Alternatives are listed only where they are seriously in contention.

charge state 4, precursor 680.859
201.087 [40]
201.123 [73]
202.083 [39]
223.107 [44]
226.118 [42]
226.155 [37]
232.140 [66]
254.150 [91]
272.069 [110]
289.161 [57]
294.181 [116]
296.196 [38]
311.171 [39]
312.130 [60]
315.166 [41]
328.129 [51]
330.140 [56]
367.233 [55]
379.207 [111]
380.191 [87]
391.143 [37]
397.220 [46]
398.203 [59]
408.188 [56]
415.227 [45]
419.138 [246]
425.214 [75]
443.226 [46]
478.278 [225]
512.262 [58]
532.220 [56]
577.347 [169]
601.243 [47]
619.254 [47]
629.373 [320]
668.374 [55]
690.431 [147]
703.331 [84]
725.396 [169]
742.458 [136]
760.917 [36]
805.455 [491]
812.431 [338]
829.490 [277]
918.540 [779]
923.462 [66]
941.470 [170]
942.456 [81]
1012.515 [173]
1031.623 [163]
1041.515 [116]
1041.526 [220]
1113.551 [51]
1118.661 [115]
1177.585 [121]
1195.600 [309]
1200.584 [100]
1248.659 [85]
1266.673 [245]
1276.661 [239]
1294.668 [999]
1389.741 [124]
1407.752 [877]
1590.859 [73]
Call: ELHWHPQLPGVLISTAESGFNIFK
Match confidence: confident
Molecular formula: C128H190N32O34
Calculated mass: 2719.4122 Da
Explained intensity: 52%
Bonds covered: 14 of 23
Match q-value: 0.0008
From protein: Glutamate-rich WD repeat-containing protein 1 (NEMVEDRAFT_v1g124120, A7SMS9)
Location: 390-413
Measured neutral mass: 2719.407 Da
Stretches of unproven order: E1-H3, W4-H5, P6-L8, P9-G10, F20-I22, F23-K24
Identified fragments: 294.181: y2, 668.374: y5, 725.396: y6, 812.431: y7, 941.470: y8, 1012.515: y9, 1113.551: y10, 1200.584: y11, 380.191: b3, 703.331: b5, 1041.526: b8, 1195.600: b10, 1294.668: b11, 1407.752: b12, 760.917: b13++, 398.203: y7-NH3++, 923.462: y8-H2O, 512.262: b8-H2O++, 1177.585: b10-H2O, 1276.661: b11-H2O, 1389.741: b12-H2O, 1266.673: a11, 201.087: internal AE, 201.123: internal IS, 226.118: internal PQ, 254.150: internal PGV, 367.233: internal LPGV

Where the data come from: The material is from Nematostella vectensis. Digestion of the proteins employed trypsin. Recorded on Q Exactive. Note that fragments of known charge are reported as if singly charged.